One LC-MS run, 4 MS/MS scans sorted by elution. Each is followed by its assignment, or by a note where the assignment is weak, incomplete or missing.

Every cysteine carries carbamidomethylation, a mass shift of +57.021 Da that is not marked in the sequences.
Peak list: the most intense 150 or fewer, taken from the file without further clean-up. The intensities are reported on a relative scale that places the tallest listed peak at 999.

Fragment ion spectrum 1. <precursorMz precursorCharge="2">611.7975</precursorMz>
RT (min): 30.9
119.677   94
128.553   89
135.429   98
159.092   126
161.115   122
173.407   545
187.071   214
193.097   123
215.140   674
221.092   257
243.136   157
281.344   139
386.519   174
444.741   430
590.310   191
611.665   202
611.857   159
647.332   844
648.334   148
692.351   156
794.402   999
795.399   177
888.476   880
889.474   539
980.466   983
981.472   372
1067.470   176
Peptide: EIGEFGGMAVGR (90%)
Modified residues: none
Formula: C52H83N15O17S
Precursor error: -0.6 ppm
Explained intensity: 52%
Backbone bonds with an ion: 4 of 11
Neutral mass: 1221.580 Da
Peak assignments: int. GE = 187.071, a(2)+ = 215.140, b(2)+ = 243.136, y(6)+ = 590.310, y(7)+ = 647.332, y(7)+ iso1 = 648.334, y(8)+ = 794.402, y(8)+ iso1 = 795.399, y(10)+ = 980.466, y(10)+ iso1 = 981.472

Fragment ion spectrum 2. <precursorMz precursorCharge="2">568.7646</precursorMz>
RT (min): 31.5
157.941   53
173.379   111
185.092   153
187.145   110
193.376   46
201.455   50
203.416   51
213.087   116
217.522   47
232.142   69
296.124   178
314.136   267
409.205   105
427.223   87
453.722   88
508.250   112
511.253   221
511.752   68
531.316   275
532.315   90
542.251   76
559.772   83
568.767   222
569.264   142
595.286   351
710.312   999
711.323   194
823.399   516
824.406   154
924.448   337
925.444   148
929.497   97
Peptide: DPTLDSFQ[Deamidated]GR (95%)
Modified residues: deamidation on Q8
Formula: C48H73N13O19
Precursor error: +0.1 ppm
Explained intensity: 82%
Backbone bonds with an ion: 7 of 9
Neutral mass: 1135.515 Da
Peak assignments: a(2)+ = 185.092, b(2)+ = 213.087, y(2)+ = 232.142, b(3)-H2O+ = 296.124, b(3)+ = 314.136, b(4)-H2O+ = 409.205, b(4)+ = 427.223, y(8)-H2O++ = 453.722, y(4)+ = 508.250, y(9)++ = 511.253, y(9)++ iso1 = 511.752, b(5)+ = 542.251, precursor++ = 568.767, precursor++ iso1 = 569.264, y(5)+ = 595.286, y(6)+ = 710.312, y(6)+ iso1 = 711.323, y(7)+ = 823.399, y(7)+ iso1 = 824.406, y(8)+ = 924.448, y(8)+ iso1 = 925.444

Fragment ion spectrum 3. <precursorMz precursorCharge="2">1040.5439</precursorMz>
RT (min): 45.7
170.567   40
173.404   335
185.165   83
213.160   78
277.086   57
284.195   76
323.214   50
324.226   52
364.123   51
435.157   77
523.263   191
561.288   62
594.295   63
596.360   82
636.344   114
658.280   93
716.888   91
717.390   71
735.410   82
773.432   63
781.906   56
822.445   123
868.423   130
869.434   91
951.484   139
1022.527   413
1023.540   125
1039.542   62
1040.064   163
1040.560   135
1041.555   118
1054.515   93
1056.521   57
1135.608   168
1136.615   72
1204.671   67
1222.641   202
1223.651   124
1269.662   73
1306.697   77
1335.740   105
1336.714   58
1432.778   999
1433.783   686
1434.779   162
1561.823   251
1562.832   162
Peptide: VLASM[Oxidation]EPLSLAESVLGQYR picked at isotope +1 (99%)
Modified residues: oxidation on M5
Formula: C91H151N23O30S
Explained intensity: 67%
Backbone bonds with an ion: 13 of 18
Neutral mass: 2079.073 Da (M+1 peak)
Peak assignments: a(2)+ = 185.165, b(2)+ = 213.160, int. M[Oxidation]E = 277.086, b(3)+ = 284.195, int. ASM[Oxidation]E = 435.157, y(4)+ = 523.263, y(5)+ = 636.344, y(13)++ = 716.888, y(13)++ iso1 = 717.390, y(6)+ = 735.410, y(7)+ = 822.445, y(8)+ = 951.484, y(9)+ = 1022.527, y(10)+ = 1135.608, y(10)+ iso1 = 1136.615, y(11)+ = 1222.641, y(11)+ iso1 = 1223.651, y(12)+ = 1335.740, y(13)+ = 1432.778, y(13)+ iso1 = 1433.783, y(13)+ iso2 = 1434.779, y(14)+ = 1561.823, y(14)+ iso1 = 1562.832

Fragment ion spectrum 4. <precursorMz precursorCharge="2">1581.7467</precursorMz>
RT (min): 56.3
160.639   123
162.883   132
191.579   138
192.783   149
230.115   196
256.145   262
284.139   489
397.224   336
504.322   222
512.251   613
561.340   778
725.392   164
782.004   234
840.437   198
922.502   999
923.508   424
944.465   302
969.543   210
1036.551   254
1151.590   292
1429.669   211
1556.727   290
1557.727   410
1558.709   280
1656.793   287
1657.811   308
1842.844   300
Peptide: VNPWIDLGFDYWVENYN[Deamidated]NPTYGPLFK (75%); or VNPWIDLGFDYWVEN[Deamidated]YNNPTYGPLFK (10%)
Neutral mass: 3161.479 Da
Peak assignments under the best match: int. PW-CO = 256.145, int. PW = 284.139, int. PWI = 397.224, y(4)+ = 504.322, int. PWID = 512.251, y(5)+ = 561.340, y(8)+ = 922.502, y(8)+ iso1 = 923.508, y(9)+ = 1036.551, y(10)+ = 1151.590, y(13)+ = 1557.727, y(14)+ = 1656.793, y(15)+ = 1842.844

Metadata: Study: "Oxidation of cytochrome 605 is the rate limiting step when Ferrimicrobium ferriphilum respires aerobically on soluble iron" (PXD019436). Taxonomy: Ferrimicrobium acidiphilum DSM 19497. Conditions of this sample: strain: DSM 19497; material: cells. Enzyme used for proteolysis: trypsin. Instrument: Orbitrap Fusion (fragmentation by HCD).